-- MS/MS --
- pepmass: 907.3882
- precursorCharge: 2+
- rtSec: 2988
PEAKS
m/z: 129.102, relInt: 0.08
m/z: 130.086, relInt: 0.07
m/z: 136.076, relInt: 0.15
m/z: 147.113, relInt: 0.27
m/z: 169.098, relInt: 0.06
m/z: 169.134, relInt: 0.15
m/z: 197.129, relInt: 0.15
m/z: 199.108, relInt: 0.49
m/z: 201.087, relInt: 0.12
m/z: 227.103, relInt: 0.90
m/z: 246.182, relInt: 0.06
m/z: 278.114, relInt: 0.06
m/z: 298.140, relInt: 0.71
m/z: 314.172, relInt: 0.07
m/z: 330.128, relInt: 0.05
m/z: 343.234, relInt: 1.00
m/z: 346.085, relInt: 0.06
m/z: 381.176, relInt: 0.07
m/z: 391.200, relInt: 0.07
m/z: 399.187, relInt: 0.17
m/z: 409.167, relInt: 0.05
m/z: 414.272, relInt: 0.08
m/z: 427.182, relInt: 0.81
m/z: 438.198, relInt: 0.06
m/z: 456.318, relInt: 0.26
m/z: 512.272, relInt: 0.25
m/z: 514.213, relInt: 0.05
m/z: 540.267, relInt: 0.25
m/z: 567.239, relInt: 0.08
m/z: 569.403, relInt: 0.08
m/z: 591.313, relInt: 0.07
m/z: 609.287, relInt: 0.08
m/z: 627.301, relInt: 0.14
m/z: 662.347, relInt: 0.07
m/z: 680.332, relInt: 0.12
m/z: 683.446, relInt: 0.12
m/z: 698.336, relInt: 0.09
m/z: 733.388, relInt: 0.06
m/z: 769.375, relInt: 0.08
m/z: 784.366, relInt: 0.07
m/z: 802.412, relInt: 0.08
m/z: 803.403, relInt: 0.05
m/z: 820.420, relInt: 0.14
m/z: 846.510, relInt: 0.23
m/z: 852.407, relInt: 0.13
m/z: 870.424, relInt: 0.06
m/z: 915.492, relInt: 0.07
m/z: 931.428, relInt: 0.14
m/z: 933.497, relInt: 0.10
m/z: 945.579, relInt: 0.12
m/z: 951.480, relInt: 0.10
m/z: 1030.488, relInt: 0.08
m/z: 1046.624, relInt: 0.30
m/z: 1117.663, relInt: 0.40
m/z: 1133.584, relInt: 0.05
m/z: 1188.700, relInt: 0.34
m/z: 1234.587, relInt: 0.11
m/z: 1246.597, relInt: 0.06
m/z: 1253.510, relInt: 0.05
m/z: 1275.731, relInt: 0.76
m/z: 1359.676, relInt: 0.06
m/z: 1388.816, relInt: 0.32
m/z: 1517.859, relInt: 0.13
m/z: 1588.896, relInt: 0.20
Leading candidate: DDDYAGFVFGYQSSSR (strong, 90%)
Mods: none | Theoretical neutral mass: 1812.7591 Da | Explained intensity: 6% | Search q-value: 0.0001
Peaks accounted for:
- y7, 784.366
- y8, 931.428
- y9, 1030.488
- y11, 1234.587
- b3, 346.085
- y11-NH3++, 609.287
- imm. Y, 136.076

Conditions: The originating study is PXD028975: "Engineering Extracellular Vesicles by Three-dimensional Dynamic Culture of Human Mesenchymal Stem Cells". Organism of origin: Homo sapiens. The sample: strain: primary bone marrow mesenchymal stem cells; material: extracellular vesicles from conditioned medium; treatment: 3D dynamic aggregate culture; medium: alpha-MEM with 10% EV-depleted fetal bovine serum; extract: PEG precipitation, S-trap digest, high pH reversed-phase fractionation. The digestion used trypsin. Spectra from Q Exactive HF.